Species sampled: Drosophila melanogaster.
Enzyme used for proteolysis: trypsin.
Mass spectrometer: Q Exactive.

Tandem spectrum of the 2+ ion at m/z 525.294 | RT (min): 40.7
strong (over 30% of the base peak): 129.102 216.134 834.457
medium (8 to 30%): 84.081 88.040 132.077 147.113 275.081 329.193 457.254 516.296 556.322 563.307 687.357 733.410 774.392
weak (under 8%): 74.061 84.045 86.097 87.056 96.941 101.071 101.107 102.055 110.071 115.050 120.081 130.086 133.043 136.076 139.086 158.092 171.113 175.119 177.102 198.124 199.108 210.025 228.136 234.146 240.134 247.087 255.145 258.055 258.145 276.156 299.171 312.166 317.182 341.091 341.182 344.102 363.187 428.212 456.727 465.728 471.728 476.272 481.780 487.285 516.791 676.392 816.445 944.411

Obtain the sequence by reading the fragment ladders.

Precursor m/z = 525.294, charge = 2+, neutral mass = 1048.573 Da.

From a start of water plus a proton (19.018), the y ions read from the C-terminal end:
y1 147.113: +128.095 = K
y2 276.156: +129.043 = E
y3 363.187: +87.031 = S
y4 476.272: +113.085 = L/I
y5 563.307: +87.035 = S
y6 676.392: +113.085 = L/I
y7 733.410: +57.018 = G
y8 834.457: +101.047 = T
Subtracting the last y ion from MH+: 215.12 = tentatively K + S, order unknown

With a proton (1.007) as the starting point, the b ladder from the N-terminus reads:
b2 216.134: +215.127 = tentatively K + S, order unknown
b3 317.182: +101.048 = T
b5 487.285: +170.103 = tentatively A + V, or G + L/I, order unknown

That gives [215.127 Da]TGLSLSEK; these steps do not settle the rest. Read L as L or I.

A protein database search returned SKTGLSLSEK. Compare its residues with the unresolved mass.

The gap of 215.127 is SK, calculated 215.127.
The peptide's calculated mass is 1048.576 Da.

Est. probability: 99%
Explained peaks: y1-H2O at 129.10; y8 at 834.46; b2 at 216.13; immonium K-NH3 at 84.08; y7 at 733.41; y1 at 147.11; precursor-H2O++ at 516.30; y5 at 563.31; immonium L/I at 86.10; b2-H2O at 198.12; y8-H2O at 816.45; y3 at 363.19; y9++ at 481.78; b3 at 317.18; y1-NH3 at 130.09; y2-H2O at 258.15; b3-H2O at 299.17; immonium E-H2O at 84.05; immonium E at 102.06; y2 at 276.16; b2-NH3 at 199.11; y6 at 676.39; immonium T at 74.06; y4 at 476.27; immonium K at 101.11; b5 at 487.29